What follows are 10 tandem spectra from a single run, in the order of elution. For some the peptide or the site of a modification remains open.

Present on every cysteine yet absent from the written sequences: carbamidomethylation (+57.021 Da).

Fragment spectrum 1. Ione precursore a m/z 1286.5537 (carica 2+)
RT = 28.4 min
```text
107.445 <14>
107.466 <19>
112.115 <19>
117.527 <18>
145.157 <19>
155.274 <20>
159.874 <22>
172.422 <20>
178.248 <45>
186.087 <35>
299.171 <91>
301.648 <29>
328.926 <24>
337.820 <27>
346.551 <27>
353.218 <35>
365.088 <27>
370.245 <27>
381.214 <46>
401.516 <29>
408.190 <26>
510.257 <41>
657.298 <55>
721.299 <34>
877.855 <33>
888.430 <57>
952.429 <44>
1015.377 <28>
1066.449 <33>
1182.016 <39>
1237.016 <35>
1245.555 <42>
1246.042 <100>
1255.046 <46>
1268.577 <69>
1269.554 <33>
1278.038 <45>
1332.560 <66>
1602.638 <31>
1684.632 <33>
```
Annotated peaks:
408.190 y3 +M(ox)NK
952.429 y7
1332.560 y10 +HQD
877.855 y13++ +CFD
186.087 b2 +QG
299.171 b3 +L
721.299 y5-H2O
888.430 y7-CH4SO
1268.577 y10-CH4SO
381.214 b4-NH3
510.257 b5-NH3
1278.038 p-NH3++
Matches: {"QGLVEQYCFDHQDGRW(ox)EM(ox)NK": 0.40}

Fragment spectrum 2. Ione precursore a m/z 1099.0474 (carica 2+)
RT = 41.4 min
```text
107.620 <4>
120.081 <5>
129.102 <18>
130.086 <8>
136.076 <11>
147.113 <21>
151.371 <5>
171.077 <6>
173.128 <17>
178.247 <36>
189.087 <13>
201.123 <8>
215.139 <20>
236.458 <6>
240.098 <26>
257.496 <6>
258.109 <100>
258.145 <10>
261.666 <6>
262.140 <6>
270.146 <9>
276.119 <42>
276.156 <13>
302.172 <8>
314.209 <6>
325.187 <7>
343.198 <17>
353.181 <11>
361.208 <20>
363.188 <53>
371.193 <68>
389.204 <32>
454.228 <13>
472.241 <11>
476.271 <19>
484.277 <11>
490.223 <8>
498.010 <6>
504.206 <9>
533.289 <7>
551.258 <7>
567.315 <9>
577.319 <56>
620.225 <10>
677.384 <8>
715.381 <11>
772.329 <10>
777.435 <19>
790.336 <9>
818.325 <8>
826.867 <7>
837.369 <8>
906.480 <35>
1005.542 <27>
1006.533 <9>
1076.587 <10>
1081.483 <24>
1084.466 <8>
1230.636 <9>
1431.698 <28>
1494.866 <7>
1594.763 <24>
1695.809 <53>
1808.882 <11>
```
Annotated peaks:
147.113 y1 +K
276.156 y2 +E
363.188 y3 +S
476.271 y4 +I
577.319 y5 +T
777.435 y7 +TV
906.480 y8 +E
1005.542 y9 +V
1076.587 y10 +A
1431.698 y14
1594.763 y15 +Y
1695.809 y16 +T
1808.882 y17 +I
189.087 b2 +TS
276.119 b3 +S
389.204 b4 +I
129.102 y1-H2O
130.086 y1-NH3
258.145 y2-H2O
171.077 b2-H2O
258.109 b3-H2O
371.193 b4-H2O
484.277 b5-H2O
361.208 a4
173.128 int. SI-CO
201.123 int. SI
215.139 int. IT
302.172 int. TVT
314.209 int. SII
136.076 Imm-Y
Matches: {"TSSIITYNSGN(-nh3)AVETVTISEK": 0.60, "TSSIITYN(-nh3)SGNAVETVTISEK": 0.15}

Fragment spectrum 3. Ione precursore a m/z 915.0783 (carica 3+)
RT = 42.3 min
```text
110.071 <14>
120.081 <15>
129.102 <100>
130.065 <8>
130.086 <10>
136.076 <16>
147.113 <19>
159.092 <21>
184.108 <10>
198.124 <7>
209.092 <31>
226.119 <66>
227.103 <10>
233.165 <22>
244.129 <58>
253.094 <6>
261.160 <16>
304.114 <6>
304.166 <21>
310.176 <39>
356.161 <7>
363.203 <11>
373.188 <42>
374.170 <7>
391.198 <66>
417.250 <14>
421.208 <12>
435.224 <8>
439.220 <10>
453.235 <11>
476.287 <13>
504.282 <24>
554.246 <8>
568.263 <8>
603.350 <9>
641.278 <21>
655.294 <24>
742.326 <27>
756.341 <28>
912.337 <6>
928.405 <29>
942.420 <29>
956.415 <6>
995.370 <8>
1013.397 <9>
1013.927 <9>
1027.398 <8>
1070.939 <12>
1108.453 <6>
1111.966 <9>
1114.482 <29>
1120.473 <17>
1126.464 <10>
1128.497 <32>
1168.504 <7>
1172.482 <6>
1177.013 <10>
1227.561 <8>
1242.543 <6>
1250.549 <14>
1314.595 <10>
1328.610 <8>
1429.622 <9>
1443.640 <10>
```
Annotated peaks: none
Matches: not identified

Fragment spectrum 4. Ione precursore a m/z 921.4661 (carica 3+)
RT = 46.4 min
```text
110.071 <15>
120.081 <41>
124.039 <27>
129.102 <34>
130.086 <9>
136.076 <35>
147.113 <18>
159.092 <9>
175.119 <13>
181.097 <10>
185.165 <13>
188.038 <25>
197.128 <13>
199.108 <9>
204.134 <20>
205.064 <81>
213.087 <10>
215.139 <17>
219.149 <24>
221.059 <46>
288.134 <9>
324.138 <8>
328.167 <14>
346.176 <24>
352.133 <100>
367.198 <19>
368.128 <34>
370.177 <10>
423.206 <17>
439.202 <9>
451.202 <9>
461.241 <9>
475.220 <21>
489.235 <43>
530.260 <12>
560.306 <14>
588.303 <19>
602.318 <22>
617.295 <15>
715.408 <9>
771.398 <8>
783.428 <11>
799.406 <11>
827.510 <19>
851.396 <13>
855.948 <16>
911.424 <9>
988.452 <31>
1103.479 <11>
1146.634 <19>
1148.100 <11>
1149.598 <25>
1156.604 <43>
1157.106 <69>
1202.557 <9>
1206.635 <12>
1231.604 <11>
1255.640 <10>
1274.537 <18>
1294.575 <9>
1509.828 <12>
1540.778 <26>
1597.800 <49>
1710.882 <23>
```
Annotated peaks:
147.113 y1 +K
204.134 y2 +G
367.198 y3 +Y
530.260 y4 +Y
617.295 y5 +S
851.396 y7 +AY
988.452 y8 +H
1103.479 y9 +D
1202.557 y10 +V
1540.778 y13 +PIK
1597.800 y14 +G
799.406 y14++
1710.882 y15 +I
855.948 y15++
1156.604 y20++
205.064 b2 +GM(ox)
352.133 b3 +F
451.202 b4 +V
129.102 y1-H2O
130.086 y1-NH3
1148.100 y20-NH3++
288.134 b3-CH4SO
324.138 a3
423.206 a4
181.097 int. PT-H2O
197.128 int. VP
199.108 int. PT
328.167 int. PTF-H2O
346.176 int. PTF
489.235 int. PTFE(me)
602.318 int. PTFE(me)I
715.408 int. PTFE(me)II
110.071 Imm-H
120.081 Imm-F
136.076 Imm-Y
1157.106 y20++ isotope
Matches: {"GM(ox)FVPTFE(me)IIGPIKVDHAYSYYGK": 0.85}
Chemical formula: C132H192N28O35S
Backbone bonds with an ion: 15 of 23

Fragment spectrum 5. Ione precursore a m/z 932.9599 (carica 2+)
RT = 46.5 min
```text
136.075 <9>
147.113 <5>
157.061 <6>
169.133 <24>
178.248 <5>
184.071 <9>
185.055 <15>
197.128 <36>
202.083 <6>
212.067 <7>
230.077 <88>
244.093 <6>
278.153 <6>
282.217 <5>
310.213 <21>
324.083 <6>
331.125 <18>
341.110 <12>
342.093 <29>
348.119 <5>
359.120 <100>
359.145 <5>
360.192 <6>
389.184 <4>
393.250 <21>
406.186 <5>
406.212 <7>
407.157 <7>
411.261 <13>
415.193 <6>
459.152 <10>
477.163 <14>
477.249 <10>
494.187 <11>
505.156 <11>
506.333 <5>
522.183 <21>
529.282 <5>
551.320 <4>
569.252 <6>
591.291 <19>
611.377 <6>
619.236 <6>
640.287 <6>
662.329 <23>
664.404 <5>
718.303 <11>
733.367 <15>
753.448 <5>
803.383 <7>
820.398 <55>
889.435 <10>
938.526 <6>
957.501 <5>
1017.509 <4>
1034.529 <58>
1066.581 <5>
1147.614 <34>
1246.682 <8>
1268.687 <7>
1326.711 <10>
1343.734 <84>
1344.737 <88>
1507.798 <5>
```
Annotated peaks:
147.113 y1 +K
278.153 y2 +M
406.212 y3 +Q
477.249 y4 +A
591.291 y5 +N
662.329 y6 +A
733.367 y7 +A
820.398 y8 +S
1034.529 y10 +TI
1147.614 y11 +I
1246.682 y12 +V
1343.734 y13 +P
230.077 b2 +NN(deam)
359.120 b3 +E
522.183 b4 +Y
619.236 b5 +P
718.303 b6 +V
389.184 y3-NH3
1017.509 y10-NH3
1326.711 y13-NH3
212.067 b2-H2O
341.110 b3-H2O
342.093 b3-NH3
505.156 b4-NH3
202.083 a2
331.125 a3
494.187 a4
169.133 int. PV-CO
197.128 int. PV
310.213 int. PVI
360.192 int. YPV
411.261 int. PVIT
611.377 int. PVITIS
136.075 Imm-Y
1344.737 y13 isotope
Matches: {"NN(deam)EYPVITISAANAQMK": 0.85, "N(deam)NEYPVITISAANAQMK": 0.15}
Chemical formula: C80H129N21O28S
Backbone bonds with an ion: 14 of 16

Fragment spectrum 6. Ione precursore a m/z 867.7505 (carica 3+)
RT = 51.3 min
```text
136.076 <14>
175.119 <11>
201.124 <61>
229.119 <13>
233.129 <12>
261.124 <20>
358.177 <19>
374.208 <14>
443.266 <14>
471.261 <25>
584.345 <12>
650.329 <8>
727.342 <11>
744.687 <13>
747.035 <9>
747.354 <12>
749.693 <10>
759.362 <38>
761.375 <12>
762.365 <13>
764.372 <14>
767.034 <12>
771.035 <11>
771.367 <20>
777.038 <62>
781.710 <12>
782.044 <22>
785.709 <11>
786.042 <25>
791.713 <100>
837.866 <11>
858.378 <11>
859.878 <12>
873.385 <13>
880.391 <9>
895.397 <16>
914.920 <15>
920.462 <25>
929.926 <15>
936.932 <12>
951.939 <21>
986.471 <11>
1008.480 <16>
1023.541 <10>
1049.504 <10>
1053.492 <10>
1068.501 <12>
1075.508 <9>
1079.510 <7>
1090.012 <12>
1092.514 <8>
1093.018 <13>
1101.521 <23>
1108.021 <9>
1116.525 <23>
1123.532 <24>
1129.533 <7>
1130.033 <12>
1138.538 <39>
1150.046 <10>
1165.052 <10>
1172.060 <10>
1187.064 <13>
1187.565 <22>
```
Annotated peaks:
175.119 y1 +R
650.329 y5
764.372 y6 +N
920.462 y8 +GV
859.878 y16++
895.397 y17++ +A
951.939 y18++ +I
1008.480 y19++ +I
1090.012 y20++ +Y
1138.538 y21++ +P
759.362 y21+++
1187.064 y22++ +P
791.713 y22+++
229.119 b2 +DI
1129.533 y21-H2O++
1130.033 y21-NH3++
201.124 a2
358.177 int. PPY
374.208 int. PYI
471.261 int. IPPY
584.345 int. PPYII
136.076 Imm-Y
1187.565 y22++ isotope
Matches: {"DIPPYIIAGGSPVAYEGVNTTICR with a calcium ion in place of two protons (+37.947 Da); the site is not settled": 0.40}

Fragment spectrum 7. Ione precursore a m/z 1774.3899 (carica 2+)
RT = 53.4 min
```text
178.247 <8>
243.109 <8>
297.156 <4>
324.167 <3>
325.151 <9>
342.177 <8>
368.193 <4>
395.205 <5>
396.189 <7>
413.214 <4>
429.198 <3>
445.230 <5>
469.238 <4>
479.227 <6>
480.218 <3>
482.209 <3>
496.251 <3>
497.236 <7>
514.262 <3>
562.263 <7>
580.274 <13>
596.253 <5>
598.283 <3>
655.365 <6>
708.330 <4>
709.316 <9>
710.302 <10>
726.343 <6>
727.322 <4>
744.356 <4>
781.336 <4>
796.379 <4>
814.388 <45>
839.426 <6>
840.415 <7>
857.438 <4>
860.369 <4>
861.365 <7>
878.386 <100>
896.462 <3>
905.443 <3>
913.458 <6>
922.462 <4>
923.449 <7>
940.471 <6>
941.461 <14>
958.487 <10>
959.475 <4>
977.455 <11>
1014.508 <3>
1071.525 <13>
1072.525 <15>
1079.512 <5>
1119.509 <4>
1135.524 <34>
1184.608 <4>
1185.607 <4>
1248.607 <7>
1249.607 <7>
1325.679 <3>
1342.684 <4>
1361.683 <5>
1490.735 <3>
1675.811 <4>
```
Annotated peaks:
482.209 y4
596.253 y5 +N
710.302 y6 +N
781.336 y7 +A
878.386 y8 +P
977.455 y9 +V
1135.524 y11 +GT
1248.607 y12 +I
1361.683 y13 +L
1490.735 y14 +E
1675.811 y16 +NA
243.109 b2 +QN
342.177 b3 +V
413.214 b4 +A
514.262 b5 +T
744.356 b7 +TE
857.438 b8 +L
958.487 b9 +T
814.388 y8-CH4SO
861.365 y8-NH3
913.458 y9-CH4SO
1014.508 y10-CH4SO
1071.525 y11-CH4SO
1184.608 y12-CH4SO
324.167 b3-H2O
325.151 b3-NH3
395.205 b4-H2O
396.189 b4-NH3
496.251 b5-H2O
497.236 b5-NH3
598.283 b6-NH3
726.343 b7-H2O
727.322 b7-NH3
839.426 b8-H2O
840.415 b8-NH3
940.471 b9-H2O
941.461 b9-NH3
429.198 int. TPTE
445.230 int. TTEL
655.365 int. PTETLL
1072.525 y11-CH4SO isotope
1185.607 y12-CH4SO isotope
1249.607 y12 isotope
Matches: {"QNVATTELTPTETLLSATNAELIGTVPANNM(ox)MGK with an M+1 precursor": 0.50, "QNVATTELTPTETLLSATNAELIGTVPANNMM(ox)GK with an M+1 precursor": 0.50}

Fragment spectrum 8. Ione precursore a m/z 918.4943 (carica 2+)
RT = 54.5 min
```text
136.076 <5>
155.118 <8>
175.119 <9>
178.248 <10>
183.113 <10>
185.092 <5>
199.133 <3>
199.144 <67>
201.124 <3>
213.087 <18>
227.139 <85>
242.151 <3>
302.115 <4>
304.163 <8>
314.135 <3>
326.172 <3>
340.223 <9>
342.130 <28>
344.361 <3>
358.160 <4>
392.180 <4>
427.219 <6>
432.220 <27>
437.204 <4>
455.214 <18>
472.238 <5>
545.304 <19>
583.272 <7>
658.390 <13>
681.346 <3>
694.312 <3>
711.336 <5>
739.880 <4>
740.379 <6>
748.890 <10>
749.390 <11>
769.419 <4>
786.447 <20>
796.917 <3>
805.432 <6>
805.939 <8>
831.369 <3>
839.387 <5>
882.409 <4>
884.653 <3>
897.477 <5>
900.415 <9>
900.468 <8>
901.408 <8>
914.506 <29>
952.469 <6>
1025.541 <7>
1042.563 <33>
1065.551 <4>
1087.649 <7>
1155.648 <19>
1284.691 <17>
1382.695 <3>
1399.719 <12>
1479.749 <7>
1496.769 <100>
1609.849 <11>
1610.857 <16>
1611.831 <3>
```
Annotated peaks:
175.119 y1 +R
304.163 y2 +E
432.220 y3 +Q
545.304 y4 +I
658.390 y5 +L
786.447 y6 +Q
914.506 y7 +Q
1042.563 y8 +Q
1155.648 y9 +L
1284.691 y10 +E
1399.719 y11 +D
1496.769 y12 +P
748.890 y12++
1609.849 y13 +L
805.432 y13++
227.139 b2 +(+26)-TV
340.223 b3 +L
681.346 b6 +PDE
769.419 y6-NH3
897.477 y7-NH3
1025.541 y8-NH3
1382.695 y11-NH3
1479.749 y12-NH3
739.880 y12-H2O++
740.379 y12-NH3++
796.917 y13-NH3++
199.144 a2
185.092 int. PD-CO
213.087 int. PD
242.151 int. LQ
326.172 int. LPD
342.130 int. PDE
358.160 int. DEL
455.214 int. LPDE
583.272 int. PDELQ
711.336 int. PDELQQ
749.390 y12++ isotope
805.939 y13++ isotope
1610.857 y13 isotope
Matches: {"(+26)-TVLPDELQQQLIQER": 0.75}

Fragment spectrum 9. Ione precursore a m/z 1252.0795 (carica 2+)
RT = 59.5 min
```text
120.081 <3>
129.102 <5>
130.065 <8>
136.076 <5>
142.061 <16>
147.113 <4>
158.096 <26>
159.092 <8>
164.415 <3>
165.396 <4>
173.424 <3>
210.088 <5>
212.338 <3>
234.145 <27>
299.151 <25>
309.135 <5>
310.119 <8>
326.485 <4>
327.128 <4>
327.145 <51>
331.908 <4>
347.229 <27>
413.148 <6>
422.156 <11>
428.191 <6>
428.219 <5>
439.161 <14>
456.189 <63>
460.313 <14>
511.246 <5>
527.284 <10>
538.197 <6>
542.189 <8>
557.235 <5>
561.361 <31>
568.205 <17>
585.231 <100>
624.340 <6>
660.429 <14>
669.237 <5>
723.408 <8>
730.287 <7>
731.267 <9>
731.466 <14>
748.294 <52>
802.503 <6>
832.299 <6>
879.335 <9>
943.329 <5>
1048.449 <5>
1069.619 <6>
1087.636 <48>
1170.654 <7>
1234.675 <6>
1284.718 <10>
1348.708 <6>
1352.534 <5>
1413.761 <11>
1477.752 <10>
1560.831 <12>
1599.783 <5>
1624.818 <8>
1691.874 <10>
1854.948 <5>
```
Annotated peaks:
147.113 y1 +K
234.145 y2 +S
347.229 y3 +L
460.313 y4 +L
561.361 y5 +T
660.429 y6 +V
731.466 y7 +A
802.503 y8 +A
1087.636 y11 +PTS
1234.675 y12 +M(ox)
1348.708 y13 +N
1477.752 y14 +E
1624.818 y15 +F
327.145 b2 +(+26)-NW
456.189 b3 +E
585.231 b4 +E
748.294 b5 +Y
879.335 b6 +M
129.102 y1-H2O
1069.619 y11-H2O
1284.718 y13-CH4SO
1413.761 y14-CH4SO
1560.831 y15-CH4SO
1691.874 y16-CH4SO
309.135 b2-H2O
310.119 b2-NH3
439.161 b3-NH3
568.205 b4-NH3
730.287 b5-H2O
731.267 b5-NH3
1352.534 b10-CH4SO
299.151 a2
428.191 a3
557.235 a4
422.156 int. EEY
527.284 int. PTSAAV
538.197 int. FENM(ox)
120.081 Imm-F
136.076 Imm-Y
159.092 Imm-W
Matches: {"(+26)-NWEEYMFENM(ox)PTSAAVTLLSK": 0.80}

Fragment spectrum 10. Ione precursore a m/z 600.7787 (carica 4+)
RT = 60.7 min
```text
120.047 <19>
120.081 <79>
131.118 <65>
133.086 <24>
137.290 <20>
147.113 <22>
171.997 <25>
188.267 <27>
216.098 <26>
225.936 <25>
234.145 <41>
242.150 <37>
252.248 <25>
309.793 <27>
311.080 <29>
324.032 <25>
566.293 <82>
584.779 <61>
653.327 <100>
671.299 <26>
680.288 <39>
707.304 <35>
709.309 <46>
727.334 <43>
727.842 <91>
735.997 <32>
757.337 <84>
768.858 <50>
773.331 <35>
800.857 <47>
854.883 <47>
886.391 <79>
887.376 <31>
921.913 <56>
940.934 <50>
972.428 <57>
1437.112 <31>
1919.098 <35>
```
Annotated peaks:
147.113 y1 +K
234.145 y2 +S
566.293 y6
653.327 y7 +S
707.304 y13++
886.391 y17++
921.913 y18++ +A
972.428 y19++ +T
242.150 b2 +LQ
584.779 p-CH4SO++++
120.081 Imm-F
Matches: {"LQSQTAGGLMSLLDM(ox)FSGGAFSK, carrying a calcium ion in place of two protons (+37.947 Da) at an undetermined site": 0.40}

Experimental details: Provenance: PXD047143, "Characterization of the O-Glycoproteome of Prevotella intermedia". Taxonomy: Prevotella intermedia ATCC 25611 = DSM 20706. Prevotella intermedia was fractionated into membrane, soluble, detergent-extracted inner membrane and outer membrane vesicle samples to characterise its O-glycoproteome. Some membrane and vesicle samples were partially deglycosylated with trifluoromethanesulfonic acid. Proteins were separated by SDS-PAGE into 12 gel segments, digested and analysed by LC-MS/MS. Proteolysis was carried out with trypsin. The spectra were recorded on Orbitrap Fusion Lumos.